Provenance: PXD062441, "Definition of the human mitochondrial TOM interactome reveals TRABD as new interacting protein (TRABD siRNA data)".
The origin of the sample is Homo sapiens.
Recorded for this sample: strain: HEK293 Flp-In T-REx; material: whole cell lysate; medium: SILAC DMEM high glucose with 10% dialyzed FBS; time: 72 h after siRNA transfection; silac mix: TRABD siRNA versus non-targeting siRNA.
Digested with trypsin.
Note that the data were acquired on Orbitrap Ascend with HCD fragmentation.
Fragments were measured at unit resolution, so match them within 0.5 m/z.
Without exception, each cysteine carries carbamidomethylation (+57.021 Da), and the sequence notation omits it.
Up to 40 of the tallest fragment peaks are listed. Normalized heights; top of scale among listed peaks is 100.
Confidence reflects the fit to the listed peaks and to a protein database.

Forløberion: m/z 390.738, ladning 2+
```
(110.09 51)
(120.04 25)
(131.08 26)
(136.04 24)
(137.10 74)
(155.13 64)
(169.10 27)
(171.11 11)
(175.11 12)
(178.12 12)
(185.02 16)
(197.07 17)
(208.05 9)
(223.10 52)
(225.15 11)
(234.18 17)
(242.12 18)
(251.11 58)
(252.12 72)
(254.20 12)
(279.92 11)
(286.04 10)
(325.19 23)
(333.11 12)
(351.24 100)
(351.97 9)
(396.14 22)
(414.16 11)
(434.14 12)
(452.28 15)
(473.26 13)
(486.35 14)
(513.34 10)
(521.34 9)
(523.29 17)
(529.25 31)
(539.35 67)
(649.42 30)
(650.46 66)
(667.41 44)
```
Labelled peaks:
155.13,y1
254.20,y2
351.24,y3
452.28,y4
539.35,y5
667.41,y6
242.12,b2
137.10,y1-18
521.34,y5-18
649.42,y6-18
225.15,b2-17
Proposed peptide: IQSTPVK[+8.0142]
Estimated probability: 0.99
Modifications: a heavy SILAC label on K7 | Share of listed intensity explained: 39% | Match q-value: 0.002 | Protein match: Ras-related protein Rab-1A (RAB1A, P62820) | Protein positions: 192-198 | Protein's organism: Homo sapiens | Neutral mass: 779.461 Da